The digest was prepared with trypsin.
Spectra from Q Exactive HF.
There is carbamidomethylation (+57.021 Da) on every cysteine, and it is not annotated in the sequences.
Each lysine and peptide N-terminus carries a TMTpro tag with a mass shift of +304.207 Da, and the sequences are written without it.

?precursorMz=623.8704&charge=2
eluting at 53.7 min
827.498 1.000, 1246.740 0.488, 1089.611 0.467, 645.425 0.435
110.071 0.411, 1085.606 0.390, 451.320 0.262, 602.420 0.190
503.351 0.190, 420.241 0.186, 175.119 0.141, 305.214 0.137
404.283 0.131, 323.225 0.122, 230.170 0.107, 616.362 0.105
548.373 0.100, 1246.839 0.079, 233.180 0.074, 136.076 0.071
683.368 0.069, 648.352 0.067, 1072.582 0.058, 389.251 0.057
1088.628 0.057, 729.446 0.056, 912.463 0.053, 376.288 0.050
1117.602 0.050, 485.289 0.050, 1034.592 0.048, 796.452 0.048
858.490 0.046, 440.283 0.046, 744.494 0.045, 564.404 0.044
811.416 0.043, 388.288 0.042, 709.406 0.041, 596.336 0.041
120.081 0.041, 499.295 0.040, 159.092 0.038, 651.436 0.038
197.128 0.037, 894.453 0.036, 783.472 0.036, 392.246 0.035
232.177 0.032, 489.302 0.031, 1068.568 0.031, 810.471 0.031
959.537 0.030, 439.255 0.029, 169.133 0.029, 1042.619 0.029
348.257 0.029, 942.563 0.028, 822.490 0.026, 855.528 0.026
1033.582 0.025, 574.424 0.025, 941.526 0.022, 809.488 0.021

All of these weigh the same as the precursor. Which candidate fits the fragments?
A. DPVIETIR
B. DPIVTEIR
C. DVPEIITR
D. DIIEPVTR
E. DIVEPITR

A. How many b and y ions does each candidate match? 8 for A, 5 for B, 6 for C, 3 for D and 5 for E.

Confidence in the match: 0.99
Peaks accounted for: 175.12: y1, 305.21: whole tag, 389.25: y3, 392.25: a1, 420.24: b1, 439.26: internal PVIE, 489.30: a2, 616.36: b3, 729.45: b4, 809.49: y7-H2O, 810.47: y7-NH3, 827.50: y7, 858.49: b5, 941.53: b6-H2O, 959.54: b6, 1246.74: prec